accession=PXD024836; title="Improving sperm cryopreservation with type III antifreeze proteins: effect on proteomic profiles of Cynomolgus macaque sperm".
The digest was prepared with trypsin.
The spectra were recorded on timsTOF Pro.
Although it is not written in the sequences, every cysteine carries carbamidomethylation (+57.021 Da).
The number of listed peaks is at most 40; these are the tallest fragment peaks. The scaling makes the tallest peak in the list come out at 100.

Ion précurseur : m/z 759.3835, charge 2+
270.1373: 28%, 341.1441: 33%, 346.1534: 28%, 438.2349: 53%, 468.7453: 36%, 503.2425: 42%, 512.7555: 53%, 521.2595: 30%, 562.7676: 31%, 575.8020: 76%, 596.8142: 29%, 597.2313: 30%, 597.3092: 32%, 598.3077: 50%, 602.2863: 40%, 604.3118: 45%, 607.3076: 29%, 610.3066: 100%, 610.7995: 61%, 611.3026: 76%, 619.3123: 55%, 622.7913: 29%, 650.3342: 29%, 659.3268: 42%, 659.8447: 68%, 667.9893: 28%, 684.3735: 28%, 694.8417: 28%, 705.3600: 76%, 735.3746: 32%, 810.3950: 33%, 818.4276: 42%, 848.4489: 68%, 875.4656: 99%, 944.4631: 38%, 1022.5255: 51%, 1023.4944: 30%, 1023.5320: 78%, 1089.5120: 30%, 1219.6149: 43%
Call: LTPHQQLGFQSVY, medium, 65%
Fragment assignments:
270.1373: 28% [unknown], 341.1441: 33% [unknown], 346.1534: 28% [unknown], 438.2349: 53% [b8^2+], 468.7453: 36% [unknown], 503.2425: 42% [unknown], 512.7555: 53% [unknown], 521.2595: 30% [unknown], 562.7676: 31% [unknown], 575.8020: 76% [b10^2+], 596.8142: 29% [unknown], 597.2313: 30% [unknown], 597.3092: 32% [unknown], 598.3077: 50% [unknown], 602.2863: 40% [unknown], 604.3118: 45% [internal-PHQQL], 607.3076: 29% [unknown], 610.3066: 100% [b11-H2O^2+], 610.7995: 61% [b11-NH3^2+], 611.3026: 76% [b11-NH3^2+ isotope], 619.3123: 55% [b11^2+], 622.7913: 29% [unknown], 650.3342: 29% [unknown], 659.3268: 42% [unknown], 659.8447: 68% [b12-H2O^2+], 667.9893: 28% [unknown], 684.3735: 28% [unknown], 694.8417: 28% [unknown], 705.3600: 76% [b6], 735.3746: 32% [unknown], 810.3950: 33% [unknown], 818.4276: 42% [unknown], 848.4489: 68% [unknown], 875.4656: 99% [b8], 944.4631: 38% [unknown], 1022.5255: 51% [b9], 1023.4944: 30% [unknown], 1023.5320: 78% [unknown], 1089.5120: 30% [unknown], 1219.6149: 43% [b11-H2O]